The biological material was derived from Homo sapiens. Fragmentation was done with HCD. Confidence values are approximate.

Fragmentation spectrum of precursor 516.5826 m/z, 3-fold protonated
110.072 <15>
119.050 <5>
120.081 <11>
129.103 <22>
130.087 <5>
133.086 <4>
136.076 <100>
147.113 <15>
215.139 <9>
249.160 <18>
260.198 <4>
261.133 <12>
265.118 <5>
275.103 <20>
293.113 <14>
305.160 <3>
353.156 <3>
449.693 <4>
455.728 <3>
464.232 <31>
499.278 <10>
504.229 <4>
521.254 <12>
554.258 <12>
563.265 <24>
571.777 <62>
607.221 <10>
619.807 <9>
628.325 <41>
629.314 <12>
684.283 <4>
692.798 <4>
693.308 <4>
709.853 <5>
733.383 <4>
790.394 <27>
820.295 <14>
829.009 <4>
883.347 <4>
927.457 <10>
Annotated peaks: 147.113 -> y1 +K, 260.198 -> y2 +I, 790.394 -> y7, 927.457 -> y8 +H, 464.232 -> y8(2+), 521.254 -> y9(2+) +N, 571.777 -> y10(2+) +T, 628.325 -> y11(2+) +I, 709.853 -> y12(2+) +Y, 293.113 -> b2 +[+42.0106]-SY, 129.103 -> y1-H2O, 130.087 -> y1-NH3, 629.314 -> y5-NH3, 563.265 -> y10-NH3(2+), 619.807 -> y11-NH3(2+), 275.103 -> b2-H2O, 265.118 -> a2, 215.139 -> IT internal, 353.156 -> TNH internal, 110.072 -> imm(H), 136.076 -> imm(Y)
Possible sequences:
#1 [+42.0106]-SYITNHGSEEQIK: 0.99
Monoisotopic mass: 1546.7264 Da; Precursor error: -0.2 ppm; Cleavages seen: 8 of 12; From protein: Long-chain specific acyl-CoA dehydrogenase, mitochondrial (ACADL, P28330); Organism: Homo sapiens; Observed mass: 1546.726 Da; Residues whose order the peaks leave open: G7-Q11